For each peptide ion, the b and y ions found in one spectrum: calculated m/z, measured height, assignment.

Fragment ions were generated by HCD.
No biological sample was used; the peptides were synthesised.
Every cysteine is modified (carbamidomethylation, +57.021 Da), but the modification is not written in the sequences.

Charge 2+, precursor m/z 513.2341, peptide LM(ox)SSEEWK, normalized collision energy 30
(147.113, 13.9) "y1";
(261.127, 17.5) "b2";
(333.192, 29.0) "y2";
(348.159, 3.5) "b3";
(456.692, 6.6) "y7^2+";
(462.235, 6.4) "y3";
(591.277, 5.8) "y4";
(678.309, 12.5) "y5";
(693.276, 1.6) "b6";
(765.341, 100.0) "y6";
(912.377, 31.7) "y7"

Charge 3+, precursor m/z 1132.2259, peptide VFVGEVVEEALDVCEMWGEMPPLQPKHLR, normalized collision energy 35
(175.119, 25.7) "y1";
(247.144, 83.5) "b2";
(288.203, 10.4) "y2";
(346.213, 9.5) "b3";
(403.234, 10.0) "b4";
(425.262, 13.7) "y3";
(532.277, 23.3) "b5";
(543.333, 20.3) "y9^2+";
(631.345, 11.1) "b6";
(650.410, 68.1) "y5";
(778.468, 8.5) "y6";
(988.605, 17.2) "y8";
(1004.981, 6.3) "y16^2+";
(1054.516, 10.9) "y17^2+";
(1085.658, 100.0) "y9";
(1112.029, 6.3) "y18^2+";
(1204.090, 7.9) "y20^2+";
(1216.698, 22.4) "y10";
(1268.611, 6.6) "y21^2+";
(1333.132, 12.6) "y22^2+";
(1382.666, 21.6) "y23^2+";
(1402.762, 28.0) "y12";
(1588.842, 18.3) "y13"

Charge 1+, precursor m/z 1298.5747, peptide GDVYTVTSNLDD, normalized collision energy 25
(536.235, 26.9) "b5";
(635.304, 47.7) "b6";
(664.278, 39.3) "y6";
(736.351, 40.7) "b7";
(763.347, 37.1) "y7";
(864.395, 22.3) "y8";
(937.426, 22.5) "b9";
(1027.458, 11.0) "y9";
(1050.510, 100.0) "b10";
(1165.537, 8.6) "b11"